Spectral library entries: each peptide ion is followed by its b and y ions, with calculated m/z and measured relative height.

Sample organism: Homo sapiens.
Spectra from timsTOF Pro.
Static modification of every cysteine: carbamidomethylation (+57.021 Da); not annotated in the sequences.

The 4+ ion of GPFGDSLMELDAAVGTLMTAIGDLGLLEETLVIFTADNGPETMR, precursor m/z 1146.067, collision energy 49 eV
306.16/37.8 y2
407.21/51.3 y3
633.30/73.0 y5
674.31/33.8 b7
690.32/40.5 y6
804.37/31.1 y7
805.35/31.1 b8
919.39/48.7 y8
934.40/13.5 b9
1018.50/36.5 y18++
1091.48/63.5 y10
1162.51/13.5 b11
1217.61/100.0 y22++
1233.55/44.6 b12
1238.55/59.4 y11
1351.63/44.6 y12
1388.71/55.4 y26++
1450.70/52.7 y13
1664.83/13.5 y15

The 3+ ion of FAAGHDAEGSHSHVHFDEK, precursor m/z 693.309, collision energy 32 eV
219.11/16.4 b2
276.16/35.7 y2
290.15/29.3 b3
391.18/35.0 y3
400.17/40.7 b8++
456.22/34.3 y7++
484.23/37.1 b5
538.25/15.7 y4
540.73/35.0 b11++
568.27/34.3 y9++
584.24/14.3 b12++
599.26/29.3 b6
640.29/32.9 y11++
652.77/62.8 b13++
670.29/18.6 b7
675.31/52.9 y5
702.31/27.9 b14++
704.82/31.4 y12++
740.33/100.0 y13++
774.38/27.9 y6
797.85/85.7 y14++
799.34/40.7 b8
844.37/44.3 b16++
866.38/42.8 y15++
894.89/40.0 y16++
901.89/48.6 b17++
911.44/20.7 y7
930.41/20.0 y17++
943.39/23.6 b10
965.92/71.4 y18++
966.41/45.0 b18++
998.47/41.4 y8
1135.53/7.1 y9
1167.48/33.6 b12
1279.58/28.6 y11
1304.54/33.6 b13

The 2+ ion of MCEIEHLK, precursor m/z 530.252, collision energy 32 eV
292.08/69.7 b2
526.30/100.0 y4
534.21/29.0 b4
768.43/96.0 y6
800.31/27.6 b6
928.46/75.0 y7

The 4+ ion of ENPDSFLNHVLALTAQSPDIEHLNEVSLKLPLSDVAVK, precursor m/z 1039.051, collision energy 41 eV
416.29/32.3 y4
471.29/83.9 y9++
527.73/74.2 b9++
543.20/82.3 b5
635.39/16.1 y12++
863.01/85.5 y16++
917.40/17.7 b8
931.54/69.3 y17++
1158.64/62.9 y21++
1202.16/100.0 y22++
1301.71/77.4 y24++
1352.23/35.5 y25++
1368.85/69.3 y13

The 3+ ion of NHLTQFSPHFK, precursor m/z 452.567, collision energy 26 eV
252.11/100.0 b2
264.65/75.4 y4++
294.18/76.3 y2
365.19/50.9 b3
431.24/65.8 y3
466.24/44.7 b4
496.25/18.4 y8++
528.29/76.3 y4
594.30/24.6 b5
615.32/36.8 y5
741.37/29.8 b6
762.39/30.7 y6
890.45/18.4 y7

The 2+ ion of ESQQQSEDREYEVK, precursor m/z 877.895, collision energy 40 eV
246.18/57.5 y2
375.22/100.0 y3
473.20/26.4 b4
538.29/25.3 y4
601.26/11.5 b5
667.33/12.6 y5
688.29/43.7 b6
823.43/60.9 y6
932.36/96.5 b8
938.46/11.5 y7
1067.50/12.6 y8
1154.53/50.6 y9
1282.59/74.7 y10
1509.61/54.0 b12

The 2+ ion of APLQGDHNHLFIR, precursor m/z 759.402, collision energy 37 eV
410.24/97.7 b4
435.27/97.7 y3
467.26/58.2 b5
685.41/25.6 y5
719.35/23.3 b7
799.46/46.5 y6
833.39/60.4 b8
1083.53/95.4 b10
1108.56/100.0 y9
1236.62/93.0 y10

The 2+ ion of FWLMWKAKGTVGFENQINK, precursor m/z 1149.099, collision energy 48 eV
502.30/27.6 y4
963.49/21.3 b7
1148.61/14.2 b9
1149.59/100.0 y10
1681.86/15.7 b14

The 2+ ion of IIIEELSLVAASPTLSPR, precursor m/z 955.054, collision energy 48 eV
272.17/96.5 y2
340.26/72.1 b3
359.20/64.0 y3
469.30/26.7 b4
598.34/24.4 b5
670.39/51.2 y6
711.43/86.0 b6
757.42/41.9 y7
798.46/53.5 b7
828.46/48.8 y8
899.49/100.0 y9
998.56/91.8 y10
1111.65/65.1 y11
1198.68/11.6 y12
1311.76/11.6 y13